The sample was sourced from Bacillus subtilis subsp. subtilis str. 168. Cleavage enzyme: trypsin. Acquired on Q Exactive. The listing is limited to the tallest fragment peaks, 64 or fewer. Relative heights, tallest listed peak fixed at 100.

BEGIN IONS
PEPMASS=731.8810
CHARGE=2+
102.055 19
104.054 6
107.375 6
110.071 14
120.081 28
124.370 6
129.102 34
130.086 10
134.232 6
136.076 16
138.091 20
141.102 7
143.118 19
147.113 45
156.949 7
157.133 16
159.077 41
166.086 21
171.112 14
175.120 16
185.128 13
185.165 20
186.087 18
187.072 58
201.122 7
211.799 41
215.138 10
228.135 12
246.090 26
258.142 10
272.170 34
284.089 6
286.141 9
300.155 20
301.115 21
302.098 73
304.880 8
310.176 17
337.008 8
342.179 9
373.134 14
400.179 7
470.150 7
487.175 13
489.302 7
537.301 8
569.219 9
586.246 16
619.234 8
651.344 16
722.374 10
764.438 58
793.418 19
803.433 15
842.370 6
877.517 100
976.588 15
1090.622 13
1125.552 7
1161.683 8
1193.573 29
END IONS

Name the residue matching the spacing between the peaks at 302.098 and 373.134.
The residue mass of alanine (A) is 71.037, which matches the gap of 71.036.

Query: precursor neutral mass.
Neutral mass: 1461.747 Da; formula: (m/z − 1.00728) × 2.

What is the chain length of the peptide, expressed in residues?
13 residues long.

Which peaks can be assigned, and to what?
y1 +K 147.113
y2 +Y 310.176
y4 +NL 537.301
y5 +N 651.344
y6 +L 764.438
y7 +I 877.517
y8 +V 976.588
y9 +N 1090.622
y10 +A 1161.683
b2 +DA 187.072
b3 +N[Deamidated] 302.098
b4 +A 373.134
b5 +N 487.175
b6 +V 586.246
y1-H2O 129.102
y1-NH3 130.086
b3-H2O 284.089
b5-NH3 470.150
b6-NH3 569.219
a2 159.077
AN internal 186.087
LN internal 228.135
N[Deamidated]AN internal 301.115
LNN internal 342.179
imm Y 136.076

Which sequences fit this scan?
DAN[Deamidated]ANVILNNLYK
Certainty: 0.98
Could also be: none close

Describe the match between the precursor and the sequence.
That is an error of +0.7 ppm, since the calculated m/z is 731.8805.